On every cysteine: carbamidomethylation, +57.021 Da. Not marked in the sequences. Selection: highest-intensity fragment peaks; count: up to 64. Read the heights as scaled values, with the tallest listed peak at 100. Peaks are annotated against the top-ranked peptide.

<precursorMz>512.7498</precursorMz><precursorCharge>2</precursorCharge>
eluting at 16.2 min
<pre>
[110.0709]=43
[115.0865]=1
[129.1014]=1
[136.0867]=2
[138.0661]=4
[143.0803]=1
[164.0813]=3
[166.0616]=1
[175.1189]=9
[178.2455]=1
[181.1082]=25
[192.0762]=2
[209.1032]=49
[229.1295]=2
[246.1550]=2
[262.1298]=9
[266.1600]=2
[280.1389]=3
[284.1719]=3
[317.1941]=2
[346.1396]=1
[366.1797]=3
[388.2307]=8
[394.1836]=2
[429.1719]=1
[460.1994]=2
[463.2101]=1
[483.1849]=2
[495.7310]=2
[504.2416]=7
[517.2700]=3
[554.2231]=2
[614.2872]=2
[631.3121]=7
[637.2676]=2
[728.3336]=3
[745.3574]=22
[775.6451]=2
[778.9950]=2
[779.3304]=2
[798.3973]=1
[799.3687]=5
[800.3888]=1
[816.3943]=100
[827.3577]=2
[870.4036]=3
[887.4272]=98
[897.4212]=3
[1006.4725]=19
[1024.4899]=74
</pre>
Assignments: imm. H at 110.0709 | internal AA-CO at 115.0865 | internal AA at 143.0803 | y1 at 175.1189 | a2 at 181.1082 | b2 at 209.1032 | y2-NH3 at 229.1295 | y2 at 246.1550 | b3-H2O at 262.1298 | b3 at 280.1389 | y3 at 317.1941 | b7-NH3++ at 346.1396 | y4 at 388.2307 | b4 at 394.1836 | internal ANNE at 429.1719 | precursor-NH3++ at 504.2416 | y5 at 517.2700 | y6-NH3 at 614.2872 | y6 at 631.3121 | b6 at 637.2676 | y7-NH3 at 728.3336 | y7 at 745.3574 | b8 at 779.3304 | y8-H2O at 798.3973 | y8-NH3 at 799.3687 | y8 at 816.3943 | y9-NH3 at 870.4036 | y9 at 887.4272 | precursor at 1024.4899
First choice: HAANNEAAAR (99%)
Mods: none; Monoisotopic mass: 1023.4846 Da; Error: +0.4 ppm; Bond coverage: 9 of 9; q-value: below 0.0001

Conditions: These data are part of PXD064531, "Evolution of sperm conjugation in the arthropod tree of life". Sample details: organism: Cuerna striata; material: spermatostyles (pooled from several males); extract: SDS-PAGE gel slice, in-gel tryptic digest; fraction: gel slice 4. The peptides result from digestion with trypsin. MS used: Orbitrap Fusion Lumos.